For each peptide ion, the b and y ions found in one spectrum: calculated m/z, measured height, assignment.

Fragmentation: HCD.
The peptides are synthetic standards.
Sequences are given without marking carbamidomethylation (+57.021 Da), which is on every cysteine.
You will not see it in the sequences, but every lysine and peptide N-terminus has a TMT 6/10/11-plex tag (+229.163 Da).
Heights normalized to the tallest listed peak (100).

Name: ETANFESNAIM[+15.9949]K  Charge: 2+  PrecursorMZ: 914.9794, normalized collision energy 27
x=359.213 y=100 = b1+
x=376.276 y=73 = y1+
x=460.260 y=45 = b2+
x=523.311 y=73 = y2+
x=531.298 y=55 = b3+
x=636.395 y=27 = y3+
x=645.341 y=55 = b4+
x=707.432 y=18 = y4+
x=792.409 y=45 = b5+
x=821.475 y=27 = y5+
x=908.507 y=73 = y6+
x=921.452 y=73 = b6+
x=1008.484 y=18 = b7+
x=1037.550 y=36 = y7+
x=1122.526 y=18 = b8+
x=1184.618 y=18 = y8+
x=1193.564 y=27 = b9+
x=1298.661 y=18 = y9+
x=1306.648 y=45 = b10+
x=1369.698 y=18 = y10+
x=1453.683 y=18 = b11+
x=1470.746 y=18 = y11+

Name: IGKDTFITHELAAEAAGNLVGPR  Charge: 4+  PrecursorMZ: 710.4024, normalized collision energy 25
x=175.119 y=2 = y1+
x=272.172 y=4 = y2+
x=329.193 y=11 = y3+
x=428.262 y=5 = y4+
x=436.784 y=3 = b4++
x=491.294 y=6 = b9+++
x=534.308 y=50 = b10+++
x=572.003 y=37 = b11+++
x=595.682 y=66 = b12+++
x=617.384 y=3 = b7++
x=619.361 y=43 = b13+++
x=655.389 y=8 = y6+
x=662.375 y=74 = b14+++
x=667.908 y=8 = b8++
x=686.054 y=56 = b15+++
x=709.733 y=100 = b16+++
x=712.410 y=29 = y7+
x=728.740 y=10 = b17+++
x=736.437 y=6 = b9++
x=766.755 y=9 = b18+++
x=783.447 y=27 = y8+
x=800.959 y=3 = b10++
x=804.449 y=11 = b19+++
x=837.472 y=11 = b20+++
x=854.484 y=23 = y9+
x=856.479 y=5 = b21+++
x=857.501 y=5 = b11++
x=893.019 y=4 = b12++
x=983.527 y=19 = y10+
x=993.059 y=20 = b14++
x=1054.564 y=16 = y11+
x=1125.601 y=14 = y12+
x=1238.685 y=6 = y13+

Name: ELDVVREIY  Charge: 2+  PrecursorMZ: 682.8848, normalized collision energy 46
x=182.081 y=4 = y1+
x=295.165 y=2 = y2+
x=340.192 y=1 = y5++
x=359.213 y=23 = b1+
x=471.285 y=7 = b6++
x=472.297 y=10 = b2+
x=535.806 y=2 = b7++
x=580.309 y=4 = y4+
x=587.324 y=100 = b3+
x=679.377 y=2 = y5+
x=686.392 y=34 = b4+
x=778.446 y=12 = y6+
x=785.461 y=8 = b5+
x=893.473 y=2 = y7+
x=1006.557 y=3 = y8+

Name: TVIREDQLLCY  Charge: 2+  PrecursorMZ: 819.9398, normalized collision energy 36
x=182.081 y=6 = y1+
x=331.218 y=11 = b1+
x=342.112 y=31 = y2+
x=414.761 y=4 = b5++
x=430.286 y=16 = b2+
x=455.196 y=3 = y3+
x=472.274 y=100 = b6++
x=536.303 y=53 = b7++
x=543.370 y=24 = b3+
x=592.845 y=33 = b8++
x=649.388 y=33 = b9++
x=729.403 y=18 = b10++
x=828.514 y=3 = b5+
x=943.541 y=36 = b6+
x=1071.600 y=21 = b7+
x=1096.509 y=5 = y8+
x=1184.684 y=19 = b8+
x=1209.593 y=6 = y9+
x=1297.768 y=10 = b9+
x=1308.662 y=11 = y10+

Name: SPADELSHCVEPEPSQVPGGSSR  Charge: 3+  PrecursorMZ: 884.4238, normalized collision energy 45
x=175.119 y=18 = y1+
x=262.151 y=4 = y2+
x=280.643 y=1 = y6++
x=317.202 y=44 = b1+
x=349.183 y=2 = y3+
x=394.206 y=1 = y8++
x=406.204 y=3 = y4+
x=463.226 y=4 = y5+
x=485.292 y=14 = b3+
x=533.772 y=6 = b8++
x=560.279 y=49 = y6+
x=600.319 y=100 = b4+
x=613.787 y=3 = b9++
x=659.347 y=10 = y7+
x=729.362 y=97 = b5+
x=787.406 y=4 = y8+
x=842.446 y=37 = b6+
x=874.438 y=5 = y9+
x=929.478 y=45 = b7+
x=971.490 y=33 = y10+
x=1066.537 y=2 = b8+
x=1100.533 y=2 = y11+
x=1197.586 y=18 = y12+
x=1326.628 y=3 = y13+
x=1425.697 y=1 = y14+
x=1585.728 y=1 = y15+